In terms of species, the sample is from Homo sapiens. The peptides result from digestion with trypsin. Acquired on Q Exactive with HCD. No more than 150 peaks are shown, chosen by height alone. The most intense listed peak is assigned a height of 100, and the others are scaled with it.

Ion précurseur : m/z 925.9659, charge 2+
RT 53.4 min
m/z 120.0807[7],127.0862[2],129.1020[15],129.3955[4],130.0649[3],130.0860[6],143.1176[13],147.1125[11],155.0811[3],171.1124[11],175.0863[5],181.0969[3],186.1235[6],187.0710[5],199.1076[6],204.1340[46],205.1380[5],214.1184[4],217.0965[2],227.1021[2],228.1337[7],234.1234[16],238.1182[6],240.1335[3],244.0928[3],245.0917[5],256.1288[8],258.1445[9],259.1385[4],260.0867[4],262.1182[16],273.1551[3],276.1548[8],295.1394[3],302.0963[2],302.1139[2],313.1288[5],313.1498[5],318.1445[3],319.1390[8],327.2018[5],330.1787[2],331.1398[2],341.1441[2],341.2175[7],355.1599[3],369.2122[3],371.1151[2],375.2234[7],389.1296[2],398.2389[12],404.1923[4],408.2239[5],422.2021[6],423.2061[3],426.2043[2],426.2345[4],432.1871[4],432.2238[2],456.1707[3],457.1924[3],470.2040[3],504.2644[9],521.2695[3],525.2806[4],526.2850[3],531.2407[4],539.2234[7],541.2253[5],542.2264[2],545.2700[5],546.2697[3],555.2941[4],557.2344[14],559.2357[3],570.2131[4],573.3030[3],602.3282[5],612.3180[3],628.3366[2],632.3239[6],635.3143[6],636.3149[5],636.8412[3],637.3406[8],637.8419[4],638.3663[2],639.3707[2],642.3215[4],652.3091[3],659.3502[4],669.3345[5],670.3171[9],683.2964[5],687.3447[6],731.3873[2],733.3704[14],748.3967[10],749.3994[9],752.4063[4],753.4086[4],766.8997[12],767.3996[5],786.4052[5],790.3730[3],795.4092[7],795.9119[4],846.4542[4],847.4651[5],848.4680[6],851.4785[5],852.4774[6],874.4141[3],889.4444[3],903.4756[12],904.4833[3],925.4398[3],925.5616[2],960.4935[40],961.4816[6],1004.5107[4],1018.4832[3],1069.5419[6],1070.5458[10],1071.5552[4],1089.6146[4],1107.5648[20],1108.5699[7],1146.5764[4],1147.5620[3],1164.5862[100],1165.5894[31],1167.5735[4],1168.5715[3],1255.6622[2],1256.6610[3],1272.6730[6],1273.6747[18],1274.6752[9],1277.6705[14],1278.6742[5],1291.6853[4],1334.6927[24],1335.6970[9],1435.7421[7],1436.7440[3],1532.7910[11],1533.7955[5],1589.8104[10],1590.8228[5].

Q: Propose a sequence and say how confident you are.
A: NFGPTGIGFGGLTQQ(deam)VEK, fairly confident

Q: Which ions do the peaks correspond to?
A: 147.1125 is y1, 276.1548 is y2, 375.2234 is y3, 504.2644 is y4, 632.3239 is y5, 733.3704 is y6, 846.4542 is y7, 903.4756 is y8, 960.4935 is y9, 1107.5648 is y10, 1164.5862 is y11, 1277.6705 is y12, 1334.6927 is y13, 1435.7421 is y14, 1532.7910 is y15, 766.8997 is y15(2+), 1589.8104 is y16, 795.4092 is y16(2+), 262.1182 is b2, 319.1390 is b3, 687.3447 is b7, 129.1020 is y1-H2O, 130.0860 is y1-NH3, 258.1445 is y2-H2O, 1146.5764 is y11-H2O, 1147.5620 is y11-NH3, 786.4052 is y16-H2O(2+), 245.0917 is b2-NH3, 302.1139 is b3-NH3, 557.2344 is b6-NH3, 669.3345 is b7-H2O, 670.3171 is b7-NH3, 874.4141 is b9-NH3, 234.1234 is a2, 659.3502 is a7, 127.0862 is internal GP-CO, 143.1176 is internal GI-CO, 155.0811 is internal GP, 171.1124 is internal GI, 181.0969 is internal PT-H2O, 199.1076 is internal PT, 228.1337 is internal GIG, 238.1182 is internal GPT-H2O, 256.1288 is internal GPT, 313.1498 is internal GPTG, 369.2122 is internal PTGI, 426.2345 is internal PTGIG, 573.3030 is internal PTGIGF, 120.0807 is F immonium, 767.3996 is y15(2+) M+1, 795.9119 is y16(2+) M+1, 904.4833 is y8 M+1, 1108.5699 is y10 M+1, 1165.5894 is y11 M+1, 1278.6742 is y12 M+1, 1335.6970 is y13 M+1, 1436.7440 is y14 M+1, 1533.7955 is y15 M+1, 1590.8228 is y16 M+1